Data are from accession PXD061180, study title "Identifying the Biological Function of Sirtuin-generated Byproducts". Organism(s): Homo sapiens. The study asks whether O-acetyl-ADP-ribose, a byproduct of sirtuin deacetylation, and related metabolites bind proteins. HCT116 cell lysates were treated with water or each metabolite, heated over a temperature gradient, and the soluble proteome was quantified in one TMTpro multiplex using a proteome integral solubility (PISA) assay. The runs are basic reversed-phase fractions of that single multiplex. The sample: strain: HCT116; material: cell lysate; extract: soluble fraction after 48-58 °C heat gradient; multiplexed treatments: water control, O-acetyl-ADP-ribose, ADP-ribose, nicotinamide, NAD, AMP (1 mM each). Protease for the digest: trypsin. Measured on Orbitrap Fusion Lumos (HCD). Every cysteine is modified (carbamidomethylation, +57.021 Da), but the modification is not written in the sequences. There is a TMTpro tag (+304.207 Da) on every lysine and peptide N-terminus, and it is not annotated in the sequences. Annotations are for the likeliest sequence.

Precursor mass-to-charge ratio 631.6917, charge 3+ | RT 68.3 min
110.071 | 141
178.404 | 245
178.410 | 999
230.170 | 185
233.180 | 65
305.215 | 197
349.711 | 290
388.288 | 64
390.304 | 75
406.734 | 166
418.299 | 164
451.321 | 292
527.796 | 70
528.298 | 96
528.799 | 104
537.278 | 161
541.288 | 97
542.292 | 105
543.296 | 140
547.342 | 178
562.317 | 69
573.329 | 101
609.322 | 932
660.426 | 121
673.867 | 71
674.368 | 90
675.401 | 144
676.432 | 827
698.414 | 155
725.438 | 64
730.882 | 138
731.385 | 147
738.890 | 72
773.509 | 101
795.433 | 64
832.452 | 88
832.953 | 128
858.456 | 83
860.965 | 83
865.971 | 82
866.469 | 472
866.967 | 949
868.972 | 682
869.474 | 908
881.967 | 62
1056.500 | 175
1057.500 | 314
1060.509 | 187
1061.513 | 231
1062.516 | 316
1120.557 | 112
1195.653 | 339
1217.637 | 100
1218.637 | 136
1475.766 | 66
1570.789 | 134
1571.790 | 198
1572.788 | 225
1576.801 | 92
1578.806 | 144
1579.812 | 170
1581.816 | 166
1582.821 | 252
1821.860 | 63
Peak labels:
mz,ion
305.215,cleaved tag
390.304,a1+
418.299,b1+
451.321,y1+
547.342,b2+
660.426,b3+
673.867,y9++
674.368,y9++ iso1
676.432,y3+
773.509,b4+
795.433,y4-H2O+
1120.557,y7+
1217.637,b8+
1218.637,b8+ iso1
1475.766,y10+
Putative peptide: IELLGSYDPQK + a sodium ion in place of a proton (+21.982 Da) (site open)
Confidence: fairly confident
Neutral mass: 1892.053 Da